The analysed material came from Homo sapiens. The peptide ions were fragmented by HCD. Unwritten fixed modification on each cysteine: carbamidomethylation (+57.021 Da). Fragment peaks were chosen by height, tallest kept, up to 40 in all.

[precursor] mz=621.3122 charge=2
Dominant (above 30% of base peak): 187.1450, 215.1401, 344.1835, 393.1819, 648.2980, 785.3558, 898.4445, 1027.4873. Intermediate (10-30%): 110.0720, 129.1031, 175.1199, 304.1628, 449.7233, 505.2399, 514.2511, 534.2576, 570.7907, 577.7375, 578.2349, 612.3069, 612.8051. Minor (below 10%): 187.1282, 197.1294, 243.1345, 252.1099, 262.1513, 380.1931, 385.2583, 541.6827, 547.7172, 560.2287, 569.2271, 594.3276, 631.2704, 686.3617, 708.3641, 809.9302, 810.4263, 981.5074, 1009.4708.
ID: TLEIHNTEER
Probability correct: 99%
Mods: none | Theoretical neutral mass: 1240.6048 Da | Bond coverage: 8 of 9 | From protein: Tyrosine-protein phosphatase non-receptor type 9 (PTPN9, P43378) | Location: 446-455 | Measured neutral mass: 1240.610 Da | Residues the ladder does not order: T7-E8
Fragment ions: 175.1199 (y1); 304.1628 (y2); 534.2576 (y4); 648.2980 (y5); 785.3558 (y6); 393.1819 (y6^2+); 898.4445 (y7); 449.7233 (y7^2+); 1027.4873 (y8); 514.2511 (y8^2+); 570.7907 (y9^2+); 215.1401 (b2); 344.1835 (b3); 594.3276 (b5); 708.3641 (b6); 631.2704 (y5-17); 1009.4708 (y8-18); 505.2399 (y8-18^2+); 197.1294 (b2-18); 187.1450 (a2); 612.3069 (parent-18^2+); 612.8051 (parent-17^2+); 243.1345 (int. LE); 252.1099 (int. HN); 380.1931 (int. EIH); 110.0720 (imm H)